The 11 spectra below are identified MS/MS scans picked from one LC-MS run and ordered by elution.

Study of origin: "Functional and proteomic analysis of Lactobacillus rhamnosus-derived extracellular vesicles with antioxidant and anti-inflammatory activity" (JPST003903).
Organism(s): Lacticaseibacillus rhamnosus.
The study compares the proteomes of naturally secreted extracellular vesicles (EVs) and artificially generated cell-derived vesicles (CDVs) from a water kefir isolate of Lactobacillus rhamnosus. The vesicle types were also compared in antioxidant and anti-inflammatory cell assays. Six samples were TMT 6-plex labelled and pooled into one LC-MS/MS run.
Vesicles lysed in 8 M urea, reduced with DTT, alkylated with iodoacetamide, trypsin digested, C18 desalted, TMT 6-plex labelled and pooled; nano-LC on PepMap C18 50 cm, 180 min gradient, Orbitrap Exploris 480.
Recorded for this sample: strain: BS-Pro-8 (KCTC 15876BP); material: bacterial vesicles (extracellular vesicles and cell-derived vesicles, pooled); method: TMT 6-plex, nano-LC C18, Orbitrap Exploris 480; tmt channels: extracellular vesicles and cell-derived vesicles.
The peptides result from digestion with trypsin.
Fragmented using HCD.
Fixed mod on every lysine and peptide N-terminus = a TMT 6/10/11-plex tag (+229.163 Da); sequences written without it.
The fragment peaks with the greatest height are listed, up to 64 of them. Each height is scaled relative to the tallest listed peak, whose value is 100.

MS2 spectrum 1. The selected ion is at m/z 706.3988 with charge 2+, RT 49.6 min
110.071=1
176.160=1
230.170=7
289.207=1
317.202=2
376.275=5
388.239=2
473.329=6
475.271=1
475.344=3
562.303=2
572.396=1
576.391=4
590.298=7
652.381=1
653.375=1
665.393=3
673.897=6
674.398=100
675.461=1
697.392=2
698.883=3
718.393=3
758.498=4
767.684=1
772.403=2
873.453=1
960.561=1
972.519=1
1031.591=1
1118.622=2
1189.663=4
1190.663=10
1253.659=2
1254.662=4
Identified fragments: y1 at 376.28 | y2 at 475.34 | y3 at 576.39 | y4 at 675.46 | b1 at 317.20 | b2 at 388.24 | b3 at 475.27 | b4 at 590.30 | y5-64 at 758.50 | y7-64 at 960.56 | y8-64 at 1031.59 | b6-64 at 772.40 | b7-64 at 873.45 | b8-64 at 972.52 | a1 at 289.21 | a4 at 562.30 | precursor-64(2+) at 674.40 | precursor-18(2+) at 697.39 | tag ion at 230.17
Possible peptides:
* SASDM(ox)VTVK | strong
Explained intensity: 75%
Precursor neutral mass: 1410.783 Da

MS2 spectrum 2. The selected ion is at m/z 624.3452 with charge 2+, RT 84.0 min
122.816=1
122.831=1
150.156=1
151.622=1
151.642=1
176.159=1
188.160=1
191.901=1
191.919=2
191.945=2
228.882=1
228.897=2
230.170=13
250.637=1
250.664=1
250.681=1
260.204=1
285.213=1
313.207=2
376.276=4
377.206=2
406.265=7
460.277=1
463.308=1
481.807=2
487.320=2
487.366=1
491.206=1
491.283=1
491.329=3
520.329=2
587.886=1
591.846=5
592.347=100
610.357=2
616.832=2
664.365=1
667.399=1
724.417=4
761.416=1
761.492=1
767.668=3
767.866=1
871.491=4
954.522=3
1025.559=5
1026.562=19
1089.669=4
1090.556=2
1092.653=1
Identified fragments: y1 at 376.28 | y2 at 463.31 | y3 at 520.33 | y4 at 667.40 | y5 at 724.42 | y6 at 871.49 | b1 at 377.21 | b2-64 at 460.28 | b4-64 at 664.37 | precursor-64(2+) at 592.35 | tag ion at 230.17
Possible peptides:
* M(ox)FGFGSK | strong
Explained intensity: 59%
Precursor neutral mass: 1246.676 Da

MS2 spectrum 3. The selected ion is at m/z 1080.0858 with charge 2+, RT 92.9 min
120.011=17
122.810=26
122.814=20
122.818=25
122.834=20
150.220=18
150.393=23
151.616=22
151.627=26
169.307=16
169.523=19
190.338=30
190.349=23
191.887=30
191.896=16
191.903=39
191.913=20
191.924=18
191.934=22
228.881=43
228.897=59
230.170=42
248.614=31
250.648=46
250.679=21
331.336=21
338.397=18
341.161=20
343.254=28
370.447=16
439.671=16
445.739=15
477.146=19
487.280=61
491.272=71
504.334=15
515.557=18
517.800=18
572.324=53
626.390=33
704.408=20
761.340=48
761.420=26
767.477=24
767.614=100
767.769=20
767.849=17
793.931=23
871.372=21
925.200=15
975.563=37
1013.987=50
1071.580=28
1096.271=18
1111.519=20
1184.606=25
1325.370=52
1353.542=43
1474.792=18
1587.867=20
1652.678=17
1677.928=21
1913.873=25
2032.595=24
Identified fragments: y2 at 504.33 | y4 at 704.41 | y7 at 975.56 | y11 at 1474.79 | y12 at 1587.87 | b1 at 343.25 | b3 at 572.32 | b8 at 1184.61 | precursor-17(2+) at 1071.58 | tag ion at 230.17
Possible peptides:
* LNDLQQQDSAIEAQK | strong
Explained intensity: 16%
Precursor neutral mass: 2158.157 Da

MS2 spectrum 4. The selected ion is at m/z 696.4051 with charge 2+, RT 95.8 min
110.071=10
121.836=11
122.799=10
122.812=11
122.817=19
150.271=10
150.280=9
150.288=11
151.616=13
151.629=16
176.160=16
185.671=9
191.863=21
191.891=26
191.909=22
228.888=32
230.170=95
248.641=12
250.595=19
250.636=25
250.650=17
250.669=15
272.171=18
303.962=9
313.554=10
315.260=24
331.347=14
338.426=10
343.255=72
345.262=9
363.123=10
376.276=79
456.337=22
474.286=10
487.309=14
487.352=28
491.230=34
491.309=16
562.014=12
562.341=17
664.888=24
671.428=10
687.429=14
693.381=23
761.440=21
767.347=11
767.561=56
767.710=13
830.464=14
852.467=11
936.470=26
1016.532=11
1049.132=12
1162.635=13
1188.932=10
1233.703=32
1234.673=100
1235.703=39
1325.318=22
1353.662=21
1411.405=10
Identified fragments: y1 at 376.28 | y2 at 491.31 | y3 at 562.34 | y4 at 693.38 | y6 at 936.47 | b1 at 343.26 | b2 at 456.34 | b5 at 830.46 | b7 at 1016.53 | a1 at 315.26 | tag ion at 230.17
Possible peptides:
* LINEMADK | very strong
Explained intensity: 30%
Precursor neutral mass: 1390.796 Da

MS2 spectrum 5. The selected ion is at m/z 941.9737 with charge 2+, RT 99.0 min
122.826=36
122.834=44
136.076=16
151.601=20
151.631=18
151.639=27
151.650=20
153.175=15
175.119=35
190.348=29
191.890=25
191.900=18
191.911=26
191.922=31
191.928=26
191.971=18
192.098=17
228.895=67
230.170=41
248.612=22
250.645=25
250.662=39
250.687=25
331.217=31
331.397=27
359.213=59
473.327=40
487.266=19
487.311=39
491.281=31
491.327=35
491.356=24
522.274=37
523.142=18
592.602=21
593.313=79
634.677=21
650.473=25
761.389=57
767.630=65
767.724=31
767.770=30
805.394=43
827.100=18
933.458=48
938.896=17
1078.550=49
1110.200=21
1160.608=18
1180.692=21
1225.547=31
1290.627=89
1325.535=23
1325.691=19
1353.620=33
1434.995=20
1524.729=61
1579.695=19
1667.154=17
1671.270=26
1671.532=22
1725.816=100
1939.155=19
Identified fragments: y1 at 175.12 | y9 at 1078.55 | y11 at 1290.63 | y13 at 1524.73 | b1 at 359.21 | b2 at 522.27 | b3 at 593.31 | b5 at 805.39 | b6 at 933.46 | b8 at 1225.55 | a1 at 331.22 | Y immonium at 136.08 | tag ion at 230.17
Possible peptides:
* EYAPDQYEIIAGER | very strong
Explained intensity: 30%
Precursor neutral mass: 1881.933 Da

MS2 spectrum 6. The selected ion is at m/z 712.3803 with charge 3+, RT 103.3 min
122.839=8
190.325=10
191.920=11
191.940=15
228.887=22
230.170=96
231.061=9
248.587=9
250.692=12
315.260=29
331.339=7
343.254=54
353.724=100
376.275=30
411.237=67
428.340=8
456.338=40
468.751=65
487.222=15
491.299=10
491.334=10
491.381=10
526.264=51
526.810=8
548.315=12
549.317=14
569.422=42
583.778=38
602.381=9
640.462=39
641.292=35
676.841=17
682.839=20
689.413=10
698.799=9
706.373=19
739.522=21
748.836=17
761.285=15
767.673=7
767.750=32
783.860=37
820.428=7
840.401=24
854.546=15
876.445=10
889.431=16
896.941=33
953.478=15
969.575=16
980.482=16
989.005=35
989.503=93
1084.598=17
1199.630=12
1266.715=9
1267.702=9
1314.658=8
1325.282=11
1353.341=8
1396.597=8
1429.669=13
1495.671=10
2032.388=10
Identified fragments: y1 at 376.28 | y4(2+) at 353.72 | y5(2+) at 411.24 | y6(2+) at 468.75 | y7(2+) at 526.26 | y8(2+) at 583.78 | y9(2+) at 641.29 | y10 at 1396.60 | y10(2+) at 698.80 | y11 at 1495.67 | y12(2+) at 783.86 | y13(2+) at 840.40 | y14(2+) at 896.94 | b1 at 343.25 | b2 at 456.34 | b3 at 569.42 | b4 at 640.46 | b5 at 739.52 | b6 at 854.55 | b7 at 969.58 | b8 at 1084.60 | b9 at 1199.63 | b10 at 1314.66 | y3-17 at 602.38 | y4-17 at 689.41 | a1 at 315.26 | a2 at 428.34 | precursor-18(3+) at 706.37 | internal DD at 231.06 | tag ion at 230.17
Possible peptides:
* LLLAVDDDDDDSSRK | very strong
Explained intensity: 64%
Precursor neutral mass: 2134.119 Da

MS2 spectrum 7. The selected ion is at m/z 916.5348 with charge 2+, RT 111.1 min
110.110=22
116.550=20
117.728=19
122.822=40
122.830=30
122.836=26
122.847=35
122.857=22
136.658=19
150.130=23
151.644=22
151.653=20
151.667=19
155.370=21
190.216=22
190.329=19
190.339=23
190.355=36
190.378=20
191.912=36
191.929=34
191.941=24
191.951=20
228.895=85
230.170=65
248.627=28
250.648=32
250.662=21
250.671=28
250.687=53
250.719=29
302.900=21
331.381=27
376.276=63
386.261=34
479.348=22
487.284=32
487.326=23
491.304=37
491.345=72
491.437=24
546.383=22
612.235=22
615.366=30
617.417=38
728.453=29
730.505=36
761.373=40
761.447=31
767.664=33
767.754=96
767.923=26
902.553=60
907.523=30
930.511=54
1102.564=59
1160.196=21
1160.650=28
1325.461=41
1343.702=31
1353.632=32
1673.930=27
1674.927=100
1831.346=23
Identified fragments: y1 at 376.28 | y3 at 546.38 | y4 at 617.42 | y5 at 730.51 | y7 at 902.55 | b2 at 386.26 | b4 at 615.37 | b5 at 728.45 | b7 at 930.51 | b9 at 1102.56 | b12 at 1343.70 | precursor-18(2+) at 907.52 | tag ion at 230.17
Possible peptides:
* GVTQLSDGDIAGLK | very strong
Explained intensity: 25%
Precursor neutral mass: 1831.055 Da

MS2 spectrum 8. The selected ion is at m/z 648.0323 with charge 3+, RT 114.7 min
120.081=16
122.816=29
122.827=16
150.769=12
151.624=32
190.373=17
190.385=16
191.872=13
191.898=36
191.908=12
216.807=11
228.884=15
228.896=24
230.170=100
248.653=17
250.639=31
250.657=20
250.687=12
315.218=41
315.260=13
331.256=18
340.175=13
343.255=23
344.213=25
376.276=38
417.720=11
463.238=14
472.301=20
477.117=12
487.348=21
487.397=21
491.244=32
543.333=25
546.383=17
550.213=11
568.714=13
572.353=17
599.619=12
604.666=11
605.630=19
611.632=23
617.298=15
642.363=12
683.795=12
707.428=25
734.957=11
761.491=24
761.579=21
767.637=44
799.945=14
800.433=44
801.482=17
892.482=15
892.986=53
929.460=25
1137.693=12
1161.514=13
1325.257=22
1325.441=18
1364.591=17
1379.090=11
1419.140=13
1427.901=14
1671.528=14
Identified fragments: y3(2+) at 315.22 | y5 at 801.48 | y12(2+) at 799.95 | b1 at 344.21 | b6 at 929.46 | precursor-17(3+) at 642.36 | tag ion at 230.17
Possible peptides:
* NPMLDELVGDKPR | strong
Explained intensity: 17%
Precursor neutral mass: 1941.075 Da

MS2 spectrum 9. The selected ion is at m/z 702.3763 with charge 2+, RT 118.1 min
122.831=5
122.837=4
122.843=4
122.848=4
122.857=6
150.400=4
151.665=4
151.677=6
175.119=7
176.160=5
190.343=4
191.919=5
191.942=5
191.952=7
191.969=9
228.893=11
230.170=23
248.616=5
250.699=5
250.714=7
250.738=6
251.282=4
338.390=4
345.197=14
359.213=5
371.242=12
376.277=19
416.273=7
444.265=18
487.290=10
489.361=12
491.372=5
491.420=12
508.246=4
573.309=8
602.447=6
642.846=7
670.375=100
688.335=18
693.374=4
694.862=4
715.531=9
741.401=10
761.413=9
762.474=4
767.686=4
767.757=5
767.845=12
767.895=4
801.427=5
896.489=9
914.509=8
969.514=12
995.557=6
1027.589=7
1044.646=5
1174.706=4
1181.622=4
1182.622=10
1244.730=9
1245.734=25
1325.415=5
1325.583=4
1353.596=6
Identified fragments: y1 at 175.12 | b1 at 345.20 | b2 at 444.27 | b5 at 741.40 | b7 at 969.51 | y3-64 at 371.24 | y8-64 at 896.49 | y9-64 at 995.56 | a2 at 416.27 | precursor-64(2+) at 670.38 | precursor-18(2+) at 693.37 | tag ion at 230.17
Possible peptides:
* DVPEALDM(ox)IR | strong
Explained intensity: 38%
Precursor neutral mass: 1402.738 Da
Probably mixed in: EVDDILLK, 2+, precursor 701.93. Ions: y1 at 376.28 | y2 at 489.36 | b3 at 573.31 | y3 at 602.45 | b4 at 688.34 | y4 at 715.53 | b6 at 914.51 | b7 at 1027.59 | y7 at 1044.65

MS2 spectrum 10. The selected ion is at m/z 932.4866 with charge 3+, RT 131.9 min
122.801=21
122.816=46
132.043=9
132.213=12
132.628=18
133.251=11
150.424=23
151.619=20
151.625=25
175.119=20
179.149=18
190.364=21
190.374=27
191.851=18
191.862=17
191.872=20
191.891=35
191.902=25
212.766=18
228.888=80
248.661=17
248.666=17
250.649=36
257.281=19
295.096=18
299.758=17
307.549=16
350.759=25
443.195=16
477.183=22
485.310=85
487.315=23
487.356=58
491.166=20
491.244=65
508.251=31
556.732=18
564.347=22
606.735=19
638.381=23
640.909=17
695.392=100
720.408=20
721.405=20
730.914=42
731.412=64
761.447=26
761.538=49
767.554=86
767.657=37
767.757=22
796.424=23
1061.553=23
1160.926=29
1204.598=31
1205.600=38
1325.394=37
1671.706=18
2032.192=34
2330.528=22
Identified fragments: y1 at 175.12 | y4 at 508.25 | y6 at 720.41 | y11 at 1204.60 | b2(2+) at 350.76 | b5(2+) at 485.31 | b7(2+) at 564.35 | b9(2+) at 695.39 | b10(2+) at 730.91 | b11(2+) at 796.42 | b10(2+) isotope at 731.41 | y11 isotope at 1205.60
Possible peptides:
* KIGPDTGFDAMGSQPDLVGEFR | strong
Explained intensity: 28%
Precursor neutral mass: 2794.438 Da

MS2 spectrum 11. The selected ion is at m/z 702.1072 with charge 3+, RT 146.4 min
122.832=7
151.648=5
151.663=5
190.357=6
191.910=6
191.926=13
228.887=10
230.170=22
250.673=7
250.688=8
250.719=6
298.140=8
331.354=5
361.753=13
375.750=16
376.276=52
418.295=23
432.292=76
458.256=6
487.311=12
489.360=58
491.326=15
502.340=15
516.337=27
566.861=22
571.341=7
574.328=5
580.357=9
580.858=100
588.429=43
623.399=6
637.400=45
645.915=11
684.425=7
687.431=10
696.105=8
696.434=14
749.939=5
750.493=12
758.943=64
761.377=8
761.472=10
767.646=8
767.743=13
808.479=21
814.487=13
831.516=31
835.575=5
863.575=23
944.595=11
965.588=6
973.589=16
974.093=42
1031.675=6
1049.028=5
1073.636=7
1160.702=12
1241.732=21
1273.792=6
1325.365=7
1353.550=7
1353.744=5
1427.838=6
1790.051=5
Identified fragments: y1 at 376.28 | y2 at 489.36 | y3 at 588.43 | y5 at 831.52 | y6 at 944.60 | y7 at 1073.64 | y9 at 1241.73 | b2 at 750.49 | b2(2+) at 375.75 | b3 at 863.58 | b3(2+) at 432.29 | b5 at 1031.68 | b5(2+) at 516.34 | b6 at 1160.70 | b6(2+) at 580.86 | b7 at 1273.79 | b7(2+) at 637.40 | b9(2+) at 758.94 | b10(2+) at 808.48 | y5-17 at 814.49 | b9-18(2+) at 749.94 | a3 at 835.58 | precursor-18(3+) at 696.11 | precursor-17(3+) at 696.43 | internal PAE at 298.14 | tag ion at 230.17
Possible peptides:
* KYLPAELQDVIK | very strong
Explained intensity: 65%
Precursor neutral mass: 2103.300 Da